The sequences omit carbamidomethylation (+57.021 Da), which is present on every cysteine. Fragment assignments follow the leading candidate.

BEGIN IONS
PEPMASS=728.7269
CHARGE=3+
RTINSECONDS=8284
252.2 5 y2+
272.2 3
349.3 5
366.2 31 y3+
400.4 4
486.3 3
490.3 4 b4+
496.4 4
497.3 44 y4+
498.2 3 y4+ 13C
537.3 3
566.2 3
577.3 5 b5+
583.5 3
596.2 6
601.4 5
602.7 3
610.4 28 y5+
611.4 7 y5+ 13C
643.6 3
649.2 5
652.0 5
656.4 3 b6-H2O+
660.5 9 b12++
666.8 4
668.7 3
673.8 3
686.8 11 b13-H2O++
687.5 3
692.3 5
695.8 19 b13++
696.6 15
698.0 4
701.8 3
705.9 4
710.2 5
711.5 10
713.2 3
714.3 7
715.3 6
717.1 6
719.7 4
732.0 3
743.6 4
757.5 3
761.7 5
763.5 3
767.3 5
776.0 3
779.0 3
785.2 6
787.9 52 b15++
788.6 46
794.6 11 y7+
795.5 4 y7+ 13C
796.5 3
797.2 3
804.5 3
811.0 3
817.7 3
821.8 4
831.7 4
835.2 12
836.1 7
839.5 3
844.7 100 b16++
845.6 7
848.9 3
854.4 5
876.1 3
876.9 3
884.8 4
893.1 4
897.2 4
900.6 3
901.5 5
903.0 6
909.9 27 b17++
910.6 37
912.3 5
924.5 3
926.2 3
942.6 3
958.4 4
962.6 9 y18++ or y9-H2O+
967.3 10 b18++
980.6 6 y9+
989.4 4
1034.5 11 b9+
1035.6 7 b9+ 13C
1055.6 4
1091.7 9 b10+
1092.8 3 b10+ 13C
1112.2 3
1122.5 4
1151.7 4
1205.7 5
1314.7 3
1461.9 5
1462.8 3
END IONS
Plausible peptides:
* FITQSPFNVGIDAAILMNPK(+8) (confidence 99%)
Elemental formula: C94[13C]6H158N22[15N]2O28S; Error: +2.2 ppm; Bonds covered: 11 of 19; Protein match: Glycine--tRNA ligase (glyQS, A6QHA8); Location: 53-72; Measured neutral mass: 2183.159 Da; Order taken from the database: F1-Q4, P6-V9, A14-I15, P19-K20

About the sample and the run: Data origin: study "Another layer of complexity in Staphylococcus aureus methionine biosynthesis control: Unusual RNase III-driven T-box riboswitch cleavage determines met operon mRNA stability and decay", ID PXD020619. The sample under study is from Staphylococcus aureus subsp. aureus str. Newman. The protease used was trypsin. The method of fragmentation was CID. Expect fragment mass errors of up to 0.5 m/z.